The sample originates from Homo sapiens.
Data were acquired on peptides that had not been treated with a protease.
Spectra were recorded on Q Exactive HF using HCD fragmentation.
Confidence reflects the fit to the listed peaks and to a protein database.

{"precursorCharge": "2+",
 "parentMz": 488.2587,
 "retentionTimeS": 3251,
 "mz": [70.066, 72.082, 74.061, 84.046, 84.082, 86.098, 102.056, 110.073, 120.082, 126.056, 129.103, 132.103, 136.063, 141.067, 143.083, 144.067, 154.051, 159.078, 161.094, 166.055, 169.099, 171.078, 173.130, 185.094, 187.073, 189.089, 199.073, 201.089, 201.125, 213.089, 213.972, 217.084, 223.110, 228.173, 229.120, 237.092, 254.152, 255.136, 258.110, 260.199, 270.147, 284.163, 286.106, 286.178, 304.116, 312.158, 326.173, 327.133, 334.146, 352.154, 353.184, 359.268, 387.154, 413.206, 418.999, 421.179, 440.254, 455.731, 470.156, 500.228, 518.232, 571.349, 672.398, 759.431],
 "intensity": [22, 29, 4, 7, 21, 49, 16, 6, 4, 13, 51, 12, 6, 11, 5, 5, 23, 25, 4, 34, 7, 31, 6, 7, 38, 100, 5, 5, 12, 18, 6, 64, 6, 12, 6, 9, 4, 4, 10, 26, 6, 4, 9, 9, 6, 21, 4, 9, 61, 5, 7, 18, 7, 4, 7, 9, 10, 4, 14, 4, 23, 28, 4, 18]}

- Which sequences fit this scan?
  #1 SESTPDVKL 0.99

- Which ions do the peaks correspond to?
  * 132.103 = y1
* 260.199 = y2
* 359.268 = y3
* 571.349 = y5
* 286.178 = y5^2
* 672.398 = y6
* 759.431 = y7
* 217.084 = b2
* 304.116 = b3
* 199.073 = b2-18
* 286.106 = b3-18
* 387.154 = b4-18
* 189.089 = a2
* 312.158 = int PDV
* 413.206 = int TPDV
* 440.254 = int PDVK
* 70.066 = imm(P)
* 72.082 = imm(V)
* 74.061 = imm(T)
* 84.046 = imm(E-18)
* 84.082 = imm(K-17)
* 86.098 = imm(L/I)
* 102.056 = imm(E)